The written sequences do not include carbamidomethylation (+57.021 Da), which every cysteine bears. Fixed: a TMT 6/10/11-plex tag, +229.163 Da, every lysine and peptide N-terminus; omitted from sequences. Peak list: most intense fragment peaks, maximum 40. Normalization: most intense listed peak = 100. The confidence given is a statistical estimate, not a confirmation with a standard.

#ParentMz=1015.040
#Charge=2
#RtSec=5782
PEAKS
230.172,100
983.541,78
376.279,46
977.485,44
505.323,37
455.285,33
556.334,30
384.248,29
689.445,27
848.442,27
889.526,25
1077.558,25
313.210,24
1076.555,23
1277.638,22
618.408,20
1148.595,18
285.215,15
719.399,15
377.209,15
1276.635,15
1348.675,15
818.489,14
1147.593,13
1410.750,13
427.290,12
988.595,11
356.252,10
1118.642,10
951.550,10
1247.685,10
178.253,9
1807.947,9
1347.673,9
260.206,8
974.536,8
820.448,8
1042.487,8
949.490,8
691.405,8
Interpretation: M[+15.9949]AATYEEVAEAIEK 99%
Modified residues: oxidation on M1 | Chemical formula: C83[13C]8H147N17[15N]2O30S | Theoretical neutral mass: 2028.0491 Da | Bonds covered: 8 of 13 | Protein: Methylthioribose-1-phosphate isomerase (mtnA, B8FRM1) | Location: 27-40 | Measured neutral mass: 2028.065 Da | Order not fixed by the main ion series: A2-E7
Marked peaks:
- 230.172: intact tag
- 376.279: y1
- 377.209: b1
- 384.248: b2-CH4SO
- 455.285: b3-CH4SO
- 505.323: y2
- 556.334: b4-CH4SO
- 618.408: y3
- 689.445: y4
- 719.399: b5-CH4SO
- 818.489: y5
- 848.442: b6-CH4SO
- 889.526: y6
- 977.485: b7-CH4SO
- 988.595: y7
- 1076.555: b8-CH4SO
- 1077.558: b8-CH4SO 13C
- 1147.593: b9-CH4SO
- 1148.595: b9-CH4SO 13C
- 1276.635: b10-CH4SO
- 1277.638: b10-CH4SO 13C
- 1347.673: b11-CH4SO

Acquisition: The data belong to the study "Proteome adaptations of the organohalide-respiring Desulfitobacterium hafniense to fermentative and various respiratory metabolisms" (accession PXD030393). Sample source (organism): Desulfitobacterium hafniense DCB-2. Peptides were generated by digestion with trypsin. Instrument: Orbitrap Fusion Lumos; fragmentation: HCD.